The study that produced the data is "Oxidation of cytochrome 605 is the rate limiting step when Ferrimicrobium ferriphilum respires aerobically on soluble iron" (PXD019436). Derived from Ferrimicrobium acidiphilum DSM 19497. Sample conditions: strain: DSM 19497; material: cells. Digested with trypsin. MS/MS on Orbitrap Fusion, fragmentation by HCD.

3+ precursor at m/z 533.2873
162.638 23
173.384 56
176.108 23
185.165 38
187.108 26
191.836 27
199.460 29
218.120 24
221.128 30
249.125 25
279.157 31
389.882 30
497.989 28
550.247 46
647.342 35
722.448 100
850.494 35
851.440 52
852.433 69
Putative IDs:
1. FTVDSPTQFTLTLK [strong]
Elemental formula: C74H116N16O23
Calculated monoisotopic mass: 1596.8399 Da
Precursor error: +0.1 ppm
Backbone bonds with an ion: 4 of 13
Protein match: Bacterial extracellular solute-binding protein (FEAC_02050, A0A0D8FX36)
Measured neutral mass: 1596.840 Da
Stretches of unproven order: F1-T2, V3-S5, P6-T7, F9-K14
Peak assignments:
722.45 → y(6)
850.49 → y(7)
249.13 → b(2)
550.25 → b(5)
221.13 → a(2)